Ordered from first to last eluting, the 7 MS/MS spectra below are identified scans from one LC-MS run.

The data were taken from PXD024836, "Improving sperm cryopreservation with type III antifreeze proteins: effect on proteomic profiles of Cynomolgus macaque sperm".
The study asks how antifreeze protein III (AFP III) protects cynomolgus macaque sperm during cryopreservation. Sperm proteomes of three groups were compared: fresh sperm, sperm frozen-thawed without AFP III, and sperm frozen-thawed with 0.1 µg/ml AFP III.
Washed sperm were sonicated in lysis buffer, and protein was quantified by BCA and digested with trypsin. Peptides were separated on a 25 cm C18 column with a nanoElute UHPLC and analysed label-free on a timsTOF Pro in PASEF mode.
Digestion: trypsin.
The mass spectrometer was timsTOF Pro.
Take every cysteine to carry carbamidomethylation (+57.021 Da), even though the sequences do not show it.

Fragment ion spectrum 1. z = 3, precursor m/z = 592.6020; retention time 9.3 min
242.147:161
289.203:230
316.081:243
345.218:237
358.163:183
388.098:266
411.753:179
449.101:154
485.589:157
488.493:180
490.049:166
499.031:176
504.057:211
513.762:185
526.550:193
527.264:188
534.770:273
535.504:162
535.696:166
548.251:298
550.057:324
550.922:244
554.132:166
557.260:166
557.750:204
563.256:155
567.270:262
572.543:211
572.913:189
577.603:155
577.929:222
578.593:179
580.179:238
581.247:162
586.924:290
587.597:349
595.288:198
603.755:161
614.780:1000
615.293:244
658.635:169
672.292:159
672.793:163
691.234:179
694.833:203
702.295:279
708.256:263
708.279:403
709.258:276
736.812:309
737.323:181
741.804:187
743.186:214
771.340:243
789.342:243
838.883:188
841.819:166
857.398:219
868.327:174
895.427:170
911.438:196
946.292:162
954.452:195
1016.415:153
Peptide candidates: {"FREDCPPDREELGR": "90%"}
Chemical formula: C73H114N24O26S | Bonds covered: 5 of 13
Ions assigned: {"y3": 345.218, "y9^2+": 534.770, "y10^2+": 614.780, "y11^2+": 672.292, "y12^2+": 736.812, "b5": 708.256, "y7-NH3": 857.398, "y8-NH3": 954.452, "b5-NH3": 691.234, "parent-NH3^3+": 586.924, "y11^2+ M+1": 672.793}

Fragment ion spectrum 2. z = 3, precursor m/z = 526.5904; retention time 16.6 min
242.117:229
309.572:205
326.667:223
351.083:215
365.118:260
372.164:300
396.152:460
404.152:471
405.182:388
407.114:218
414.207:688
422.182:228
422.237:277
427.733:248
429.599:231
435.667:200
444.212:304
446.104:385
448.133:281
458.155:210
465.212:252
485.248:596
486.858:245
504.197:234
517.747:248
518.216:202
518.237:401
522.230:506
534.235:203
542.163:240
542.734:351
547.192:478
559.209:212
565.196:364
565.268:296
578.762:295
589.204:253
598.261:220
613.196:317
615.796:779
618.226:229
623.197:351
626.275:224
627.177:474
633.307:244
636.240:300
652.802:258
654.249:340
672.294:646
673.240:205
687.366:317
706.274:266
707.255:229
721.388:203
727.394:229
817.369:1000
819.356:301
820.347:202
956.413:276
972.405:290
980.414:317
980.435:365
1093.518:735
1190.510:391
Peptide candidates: {"LAYHIYHEEFQK": "90%"}
Chemical formula: C75H104N18O20 | Bonds covered: 5 of 11
Ions assigned: {"y3": 422.237, "y6": 817.369, "y7": 980.435, "y8": 1093.518, "y9^2+": 615.796, "b4": 485.248, "b9^2+": 578.762}

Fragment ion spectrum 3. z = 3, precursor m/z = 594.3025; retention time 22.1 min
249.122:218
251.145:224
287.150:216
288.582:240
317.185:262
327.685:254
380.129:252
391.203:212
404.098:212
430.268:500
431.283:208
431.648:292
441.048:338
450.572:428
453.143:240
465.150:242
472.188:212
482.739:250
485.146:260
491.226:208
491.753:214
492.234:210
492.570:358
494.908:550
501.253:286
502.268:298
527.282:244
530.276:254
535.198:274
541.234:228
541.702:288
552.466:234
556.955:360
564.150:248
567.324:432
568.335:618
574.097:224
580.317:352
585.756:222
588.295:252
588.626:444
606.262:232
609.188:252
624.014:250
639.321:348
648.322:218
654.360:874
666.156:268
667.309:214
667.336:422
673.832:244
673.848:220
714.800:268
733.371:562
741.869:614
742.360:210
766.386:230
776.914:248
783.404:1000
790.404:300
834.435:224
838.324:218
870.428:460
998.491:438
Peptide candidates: {"NAIHTFVQSESHLAAR": "90%"}
Chemical formula: C77H121N25O24 | Bonds covered: 8 of 15
Ions assigned: {"y3": 317.185, "y4": 430.268, "y5": 567.324, "y6": 654.360, "y6^2+": 327.685, "y8": 870.428, "y13^2+": 741.869, "b7": 783.404, "b9": 998.491, "b6-NH3": 667.309, "b7-NH3": 766.386, "parent-H2O^3+": 588.295, "parent-NH3^3+": 588.626}

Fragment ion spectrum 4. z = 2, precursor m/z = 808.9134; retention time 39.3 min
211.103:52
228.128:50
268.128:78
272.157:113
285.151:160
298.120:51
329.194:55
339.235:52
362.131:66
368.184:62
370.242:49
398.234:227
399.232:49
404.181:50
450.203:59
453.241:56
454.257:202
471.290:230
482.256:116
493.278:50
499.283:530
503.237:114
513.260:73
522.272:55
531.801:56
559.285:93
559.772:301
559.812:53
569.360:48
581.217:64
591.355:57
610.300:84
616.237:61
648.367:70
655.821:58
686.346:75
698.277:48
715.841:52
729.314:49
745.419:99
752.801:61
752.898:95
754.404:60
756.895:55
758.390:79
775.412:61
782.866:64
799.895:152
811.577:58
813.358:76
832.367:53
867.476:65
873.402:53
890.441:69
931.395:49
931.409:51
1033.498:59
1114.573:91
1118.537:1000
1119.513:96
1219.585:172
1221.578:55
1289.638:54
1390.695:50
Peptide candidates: {"NLGLTPMDQGSLTAAK": "90%"}
Chemical formula: C68H117N19O24S | Bonds covered: 6 of 15
Ions assigned: {"y8": 775.412, "y9": 890.441, "y11": 1118.537, "y11^2+": 559.772, "y12": 1219.585, "y12^2+": 610.300, "b2": 228.128, "b3": 285.151, "b4": 398.234, "b5": 499.283, "y3-NH3": 272.157, "y8-NH3": 758.390, "y14-H2O^2+": 686.346, "b2-NH3": 211.103, "b3-NH3": 268.128, "b5-NH3": 482.256, "a4": 370.242, "parent-H2O^2+": 799.895}

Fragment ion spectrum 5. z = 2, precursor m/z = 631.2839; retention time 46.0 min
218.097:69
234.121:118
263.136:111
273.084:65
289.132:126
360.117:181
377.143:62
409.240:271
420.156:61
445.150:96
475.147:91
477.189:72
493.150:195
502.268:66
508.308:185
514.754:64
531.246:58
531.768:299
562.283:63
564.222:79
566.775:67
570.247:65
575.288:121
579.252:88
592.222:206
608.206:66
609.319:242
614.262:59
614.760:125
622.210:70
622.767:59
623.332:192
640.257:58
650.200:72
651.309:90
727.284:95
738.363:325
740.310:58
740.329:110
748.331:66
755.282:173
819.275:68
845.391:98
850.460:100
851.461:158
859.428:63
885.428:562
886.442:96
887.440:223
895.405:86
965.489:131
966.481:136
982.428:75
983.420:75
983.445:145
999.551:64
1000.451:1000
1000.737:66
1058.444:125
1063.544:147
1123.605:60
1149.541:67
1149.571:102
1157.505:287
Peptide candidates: {"NFDFDDVYVK": "99%"}
Chemical formula: C59H80N12O19 | Bonds covered: 6 of 9
Ions assigned: {"y3": 409.240, "y4": 508.308, "y5": 623.332, "y6": 738.363, "y7": 885.428, "y8": 1000.451, "b3": 377.143, "y8-NH3": 983.420, "b3-NH3": 360.117, "b5-NH3": 622.210, "a2": 234.121, "parent-NH3^2+": 622.767, "int DFDD": 493.150}

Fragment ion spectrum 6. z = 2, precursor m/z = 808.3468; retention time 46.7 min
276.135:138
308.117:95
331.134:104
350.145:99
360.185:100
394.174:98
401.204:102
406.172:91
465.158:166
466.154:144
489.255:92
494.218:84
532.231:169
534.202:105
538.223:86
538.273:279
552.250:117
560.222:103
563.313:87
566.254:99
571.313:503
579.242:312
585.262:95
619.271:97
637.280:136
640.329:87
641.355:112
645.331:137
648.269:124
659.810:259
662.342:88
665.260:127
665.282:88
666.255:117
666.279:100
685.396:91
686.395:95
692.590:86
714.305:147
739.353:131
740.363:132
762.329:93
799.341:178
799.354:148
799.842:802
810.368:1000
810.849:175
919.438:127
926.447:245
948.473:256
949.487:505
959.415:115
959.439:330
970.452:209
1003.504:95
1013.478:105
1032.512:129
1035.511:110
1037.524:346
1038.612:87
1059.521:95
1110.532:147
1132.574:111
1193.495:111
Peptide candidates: {"QFFDCGHWYDLK": "90%"}
Chemical formula: C76H98N18O20S | Bonds covered: 3 of 11
Ions assigned: {"y9": 1193.495, "b2": 276.135, "b4": 538.223, "b3-NH3": 406.172, "parent-H2O^2+": 799.354, "parent-NH3^2+": 799.842}

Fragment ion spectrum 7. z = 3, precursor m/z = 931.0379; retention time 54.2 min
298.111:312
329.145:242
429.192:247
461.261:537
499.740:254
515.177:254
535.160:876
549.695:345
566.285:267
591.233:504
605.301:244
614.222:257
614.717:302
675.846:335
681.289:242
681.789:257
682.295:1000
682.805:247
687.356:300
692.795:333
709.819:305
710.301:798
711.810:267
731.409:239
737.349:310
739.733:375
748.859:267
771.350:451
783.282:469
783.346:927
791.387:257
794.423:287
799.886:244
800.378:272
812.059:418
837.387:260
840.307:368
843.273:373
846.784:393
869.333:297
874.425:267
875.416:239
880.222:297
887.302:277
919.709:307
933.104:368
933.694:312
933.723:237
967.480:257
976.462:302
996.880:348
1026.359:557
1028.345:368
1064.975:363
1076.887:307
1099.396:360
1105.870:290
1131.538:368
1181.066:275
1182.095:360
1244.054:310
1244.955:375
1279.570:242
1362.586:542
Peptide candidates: {"QCMDTFGGEAEFGPTECYSYLNSK": "90%"}
Chemical formula: C119H171N29O43S3 | Bonds covered: 7 of 23
Ions assigned: {"y7": 874.425, "y12^2+": 709.819, "y13^2+": 783.346, "b4": 535.160, "b6": 783.282, "b7": 840.307, "b9": 1026.359}